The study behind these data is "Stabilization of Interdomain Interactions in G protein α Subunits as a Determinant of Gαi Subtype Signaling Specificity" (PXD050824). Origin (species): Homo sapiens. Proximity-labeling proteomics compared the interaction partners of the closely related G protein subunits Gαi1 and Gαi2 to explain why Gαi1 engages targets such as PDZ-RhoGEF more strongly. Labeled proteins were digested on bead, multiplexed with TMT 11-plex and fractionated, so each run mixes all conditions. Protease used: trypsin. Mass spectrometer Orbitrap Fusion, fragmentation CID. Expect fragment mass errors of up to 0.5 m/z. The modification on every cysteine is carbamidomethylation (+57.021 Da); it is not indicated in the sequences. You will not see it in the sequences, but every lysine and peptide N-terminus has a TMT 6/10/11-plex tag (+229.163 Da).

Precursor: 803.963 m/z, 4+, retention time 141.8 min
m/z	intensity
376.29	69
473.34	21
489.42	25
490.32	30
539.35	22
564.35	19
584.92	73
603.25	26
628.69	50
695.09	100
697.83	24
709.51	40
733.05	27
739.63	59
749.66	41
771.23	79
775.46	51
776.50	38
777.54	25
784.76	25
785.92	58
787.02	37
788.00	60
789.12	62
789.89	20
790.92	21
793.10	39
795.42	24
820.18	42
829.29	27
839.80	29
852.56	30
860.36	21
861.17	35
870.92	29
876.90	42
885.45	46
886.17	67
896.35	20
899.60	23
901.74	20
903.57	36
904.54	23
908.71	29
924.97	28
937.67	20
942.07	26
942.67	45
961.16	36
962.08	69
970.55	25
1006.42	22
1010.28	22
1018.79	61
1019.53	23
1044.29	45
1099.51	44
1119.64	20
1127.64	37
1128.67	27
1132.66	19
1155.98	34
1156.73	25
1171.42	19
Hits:
1) KASELPVSEVASILQADLQN[Deamidated]GLNK [90%]
Theoretical neutral mass: 3211.8272 Da
Bonds covered: 8 of 23
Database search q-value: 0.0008
Taxon: Homo sapiens
Measured neutral mass: 3211.823 Da
Marked peaks:
376.29	69	y1
473.34	21	y2-NH3
489.42	25	unassigned
490.32	30	y2
539.35	22	unassigned
564.35	19	unassigned
584.92	73	unassigned
603.25	26	y3
628.69	50	unassigned
695.09	100	unassigned
697.83	24	unassigned
709.51	40	unassigned
733.05	27	unassigned
739.63	59	unassigned
749.66	41	unassigned
771.23	79	unassigned
775.46	51	y5
776.50	38	unassigned
777.54	25	unassigned
784.76	25	unassigned
785.92	58	unassigned
787.02	37	unassigned
788.00	60	unassigned
789.12	62	unassigned
789.89	20	unassigned
790.92	21	unassigned
793.10	39	unassigned
795.42	24	unassigned
820.18	42	unassigned
829.29	27	b12²⁺
839.80	29	unassigned
852.56	30	unassigned
860.36	21	unassigned
861.17	35	unassigned
870.92	29	unassigned
876.90	42	unassigned
885.45	46	b13²⁺ or y6-H2O
886.17	67	unassigned
896.35	20	unassigned
899.60	23	unassigned
901.74	20	unassigned
903.57	36	y6
904.54	23	y6 iso1
908.71	29	unassigned
924.97	28	unassigned
937.67	20	unassigned
942.07	26	b14²⁺
942.67	45	unassigned
961.16	36	unassigned
962.08	69	unassigned
970.55	25	b5-NH3
1006.42	22	unassigned
1010.28	22	unassigned
1018.79	61	unassigned
1019.53	23	unassigned
1044.29	45	unassigned
1099.51	44	b17²⁺
1119.64	20	unassigned
1127.64	37	unassigned
1128.67	27	unassigned
1132.66	19	unassigned
1155.98	34	b18²⁺
1156.73	25	unassigned
1171.42	19	unassigned